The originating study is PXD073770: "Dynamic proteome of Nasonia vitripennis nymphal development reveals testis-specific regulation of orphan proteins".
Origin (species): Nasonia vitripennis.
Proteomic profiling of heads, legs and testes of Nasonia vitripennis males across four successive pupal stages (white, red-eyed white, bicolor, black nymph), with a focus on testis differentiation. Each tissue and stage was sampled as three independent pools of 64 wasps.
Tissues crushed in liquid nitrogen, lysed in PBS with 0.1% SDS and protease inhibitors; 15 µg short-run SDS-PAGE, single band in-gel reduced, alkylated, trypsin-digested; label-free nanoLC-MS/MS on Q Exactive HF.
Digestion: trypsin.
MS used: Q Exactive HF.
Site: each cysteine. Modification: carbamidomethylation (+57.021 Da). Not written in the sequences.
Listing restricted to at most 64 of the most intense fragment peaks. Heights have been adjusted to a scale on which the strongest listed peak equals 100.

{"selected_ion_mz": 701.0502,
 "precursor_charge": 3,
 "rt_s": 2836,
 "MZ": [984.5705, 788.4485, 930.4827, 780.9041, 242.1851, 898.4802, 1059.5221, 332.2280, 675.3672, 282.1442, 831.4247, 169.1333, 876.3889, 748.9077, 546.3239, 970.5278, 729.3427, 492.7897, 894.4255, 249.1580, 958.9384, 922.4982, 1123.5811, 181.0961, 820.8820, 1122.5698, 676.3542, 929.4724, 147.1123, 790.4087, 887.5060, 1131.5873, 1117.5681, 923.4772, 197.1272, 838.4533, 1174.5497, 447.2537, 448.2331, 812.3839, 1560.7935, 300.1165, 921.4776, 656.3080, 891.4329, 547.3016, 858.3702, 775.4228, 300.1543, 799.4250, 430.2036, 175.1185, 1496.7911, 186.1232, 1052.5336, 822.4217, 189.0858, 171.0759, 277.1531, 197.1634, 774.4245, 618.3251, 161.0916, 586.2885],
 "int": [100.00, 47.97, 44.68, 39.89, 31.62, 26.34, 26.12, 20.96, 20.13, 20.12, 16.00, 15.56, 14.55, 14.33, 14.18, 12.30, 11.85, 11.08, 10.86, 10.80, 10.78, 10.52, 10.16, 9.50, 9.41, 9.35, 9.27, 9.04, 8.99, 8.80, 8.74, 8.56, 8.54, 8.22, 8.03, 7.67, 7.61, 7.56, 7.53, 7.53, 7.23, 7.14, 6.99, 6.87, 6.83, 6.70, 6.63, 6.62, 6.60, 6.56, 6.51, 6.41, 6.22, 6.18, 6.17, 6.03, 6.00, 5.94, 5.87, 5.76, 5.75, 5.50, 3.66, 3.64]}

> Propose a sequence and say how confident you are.
IKPTTPFGQM(ox)PVLEVDGKK [0.99]

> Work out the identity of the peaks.
ion	m/z
y_1	147.1123
internal PV-CO	169.1333
internal GK	186.1232
internal PV	197.1272
b_2	242.1851
internal PTT-H2O	282.1442
internal PTT	300.1543
y_3	332.2280
internal PFGQ	430.2036
y_4	447.2537
y_9(2+)	492.7897
y_5	546.3239
y_6	675.3672
y_14-CH4SO(2+)	748.9077
y_14(2+)	780.9041
y_7	788.4485
y_15-CH4SO(2+)	799.4250
y_15-H2O(2+)	822.4217
y_15(2+)	831.4247
y_8	887.5060
y_17-CH4SO(2+)	898.4802
y_17-H2O(2+)	921.4776
y_17(2+)	930.4827
b_9	970.5278
y_9	984.5705
b_10	1117.5681
y_10	1131.5873
y_14	1560.7935

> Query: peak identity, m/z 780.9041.
m/z 780.9041 is labelled y_14(2+), which refers to the last 14 residues (PFGQMPVLEVDGKK), charge 2+.

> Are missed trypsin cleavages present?
The peptide has 1, after K18.

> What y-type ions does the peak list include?
y1, y3, y4, y5, y6, y7, y8, y9, y10, y14, y15 and y17.

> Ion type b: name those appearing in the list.
b2, b9 and b10.